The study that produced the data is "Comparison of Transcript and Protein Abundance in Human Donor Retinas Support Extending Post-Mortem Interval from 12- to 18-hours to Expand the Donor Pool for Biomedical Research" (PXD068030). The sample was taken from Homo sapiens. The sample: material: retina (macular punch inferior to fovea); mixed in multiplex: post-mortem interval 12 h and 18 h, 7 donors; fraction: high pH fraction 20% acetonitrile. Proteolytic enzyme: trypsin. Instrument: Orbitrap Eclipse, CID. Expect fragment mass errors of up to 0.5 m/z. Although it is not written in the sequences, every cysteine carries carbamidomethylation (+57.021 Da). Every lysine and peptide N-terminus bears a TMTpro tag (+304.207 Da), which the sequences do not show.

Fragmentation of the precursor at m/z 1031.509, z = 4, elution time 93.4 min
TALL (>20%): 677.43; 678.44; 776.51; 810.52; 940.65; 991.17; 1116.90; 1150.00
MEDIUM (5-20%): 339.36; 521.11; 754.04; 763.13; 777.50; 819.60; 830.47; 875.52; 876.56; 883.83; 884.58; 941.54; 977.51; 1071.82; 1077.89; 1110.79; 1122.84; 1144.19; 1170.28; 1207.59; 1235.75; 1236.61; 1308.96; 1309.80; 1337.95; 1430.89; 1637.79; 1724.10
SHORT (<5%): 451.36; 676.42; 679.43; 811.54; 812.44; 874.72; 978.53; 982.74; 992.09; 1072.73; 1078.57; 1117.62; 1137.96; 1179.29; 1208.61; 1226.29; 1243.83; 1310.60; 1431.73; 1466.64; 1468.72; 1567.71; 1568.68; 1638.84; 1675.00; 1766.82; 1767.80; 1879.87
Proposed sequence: NQDDSLTETDTLEITDQDMFGDASTSLVVPEK
Conf.: 90%
Modifications: only the fixed ones
Molecular formula: C162[13C]14H282N38[15N]4O68S
Intensity explained: 54%
Bonds covered: 14 of 31
Organism: Homo sapiens
Observed mass: 4122.007 Da
Order not fixed by the main ion series: N1-L6, T9-L12, D16-M19, G21-A23, S24-L27, P30-E31
Ion assignments: 451.36 [y(1)]; 677.43 [y(3)]; 339.36 [y(3)++]; 776.51 [y(4)]; 875.52 [y(5)]; 754.04 [y(12)++]; 1122.84 [y(18)++]; 1179.29 [y(19)++]; 1243.83 [y(20)++]; 977.51 [b(6)]; 1078.57 [b(7)]; 1207.59 [b(8)]; 1637.79 [b(12)]; 819.60 [b(12)++]; 1766.82 [b(13)]; 1879.87 [b(14)]; 940.65 [b(14)++]; 991.17 [b(15)++]; 1235.75 [b(19)++]; 1308.96 [b(20)++]; 1430.89 [b(23)++]; 678.44 [y(3) 13C]; 777.50 [y(4) 13C]; 876.56 [y(5) 13C]; 978.53 [b(6) 13C]; 1208.61 [b(8) 13C]; 1638.84 [b(12) 13C]; 1767.80 [b(13) 13C]